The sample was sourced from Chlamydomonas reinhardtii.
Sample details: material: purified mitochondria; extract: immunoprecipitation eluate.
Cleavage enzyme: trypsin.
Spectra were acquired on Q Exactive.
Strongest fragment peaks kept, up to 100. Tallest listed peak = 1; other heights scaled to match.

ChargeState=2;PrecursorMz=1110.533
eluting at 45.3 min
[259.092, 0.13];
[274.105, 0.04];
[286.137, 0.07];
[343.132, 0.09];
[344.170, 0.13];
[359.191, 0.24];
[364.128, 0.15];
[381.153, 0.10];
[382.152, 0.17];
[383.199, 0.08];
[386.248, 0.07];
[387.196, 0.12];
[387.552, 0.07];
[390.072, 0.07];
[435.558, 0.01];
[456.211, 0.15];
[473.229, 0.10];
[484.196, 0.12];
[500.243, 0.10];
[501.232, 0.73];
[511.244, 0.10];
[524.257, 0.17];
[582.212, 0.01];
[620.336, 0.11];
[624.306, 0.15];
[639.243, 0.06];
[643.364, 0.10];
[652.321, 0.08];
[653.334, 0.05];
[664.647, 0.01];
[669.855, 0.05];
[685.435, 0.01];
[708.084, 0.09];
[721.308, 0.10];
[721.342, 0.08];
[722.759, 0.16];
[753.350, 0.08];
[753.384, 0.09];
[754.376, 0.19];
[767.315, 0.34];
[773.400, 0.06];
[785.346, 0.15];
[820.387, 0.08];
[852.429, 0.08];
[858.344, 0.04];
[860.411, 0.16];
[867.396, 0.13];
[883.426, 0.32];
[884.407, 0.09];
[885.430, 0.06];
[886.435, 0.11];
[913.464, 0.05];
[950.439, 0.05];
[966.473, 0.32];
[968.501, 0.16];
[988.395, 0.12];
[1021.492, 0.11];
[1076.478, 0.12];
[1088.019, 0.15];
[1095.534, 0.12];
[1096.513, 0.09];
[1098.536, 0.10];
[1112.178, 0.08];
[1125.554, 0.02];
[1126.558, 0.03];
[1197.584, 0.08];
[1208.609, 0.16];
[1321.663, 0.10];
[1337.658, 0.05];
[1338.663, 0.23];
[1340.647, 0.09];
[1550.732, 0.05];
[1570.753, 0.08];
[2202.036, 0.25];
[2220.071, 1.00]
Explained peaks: y3 524.26; y5 652.32; y7 852.43; y8 966.47; y9 1095.53; y10 1208.61; y11 1337.66; y13++ 754.38; y15++ 860.41; b3 274.11; b5 501.23; b9 883.43; b11 1125.55; y2-NH3 344.17; b5-NH3 484.20; b8-NH3 767.32; b15-H2O 1550.73; precursor 2220.07
Possible peptides:
1) TGDINPDAVELENVTGAYWR (0.99)
Formula: C97H146N26O34
Cleavages seen: 10 of 19